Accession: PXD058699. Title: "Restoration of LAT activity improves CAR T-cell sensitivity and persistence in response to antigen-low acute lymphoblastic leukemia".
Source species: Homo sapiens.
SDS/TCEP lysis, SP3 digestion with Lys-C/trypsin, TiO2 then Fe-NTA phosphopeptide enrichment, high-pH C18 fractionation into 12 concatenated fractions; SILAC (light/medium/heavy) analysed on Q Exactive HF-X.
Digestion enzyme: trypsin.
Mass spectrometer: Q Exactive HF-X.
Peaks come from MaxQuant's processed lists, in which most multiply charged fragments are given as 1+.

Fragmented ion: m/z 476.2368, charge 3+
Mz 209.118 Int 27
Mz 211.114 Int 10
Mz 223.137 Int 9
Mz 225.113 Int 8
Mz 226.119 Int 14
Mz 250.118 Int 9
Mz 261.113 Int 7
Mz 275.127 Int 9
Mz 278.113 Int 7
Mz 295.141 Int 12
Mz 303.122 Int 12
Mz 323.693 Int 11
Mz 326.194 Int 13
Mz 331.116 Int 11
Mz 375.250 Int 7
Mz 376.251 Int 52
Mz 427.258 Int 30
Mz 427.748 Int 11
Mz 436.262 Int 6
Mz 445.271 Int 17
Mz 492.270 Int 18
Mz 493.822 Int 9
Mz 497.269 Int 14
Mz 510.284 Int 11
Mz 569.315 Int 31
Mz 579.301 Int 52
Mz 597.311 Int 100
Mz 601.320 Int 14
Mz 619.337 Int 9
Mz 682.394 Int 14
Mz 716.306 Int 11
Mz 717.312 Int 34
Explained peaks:
376.251: y3
717.312: y6
326.194: b2
510.284: b4
597.311: b5
445.271: y4-98
223.137: y4-98^2
619.337: y6-98
492.270: b4-18
579.301: b5-18
569.315: a5
226.119: internal PQ
Sequence: R(+6.02)YPSSISSS(+79.97)PQK(+4.03) [likely] or R(+6.02)YPSSIS(+79.97)SSPQK(+4.03) [unlikely] or R(+6.02)YPSSISS(+79.97)SPQK(+4.03) [unlikely]
Localization is not certain.
Source protein: Ubiquitin-associated protein 2-like (UBAP2L, Q14157) | Location: 601-612 | Organism: Homo sapiens | Observed mass: 1425.689 Da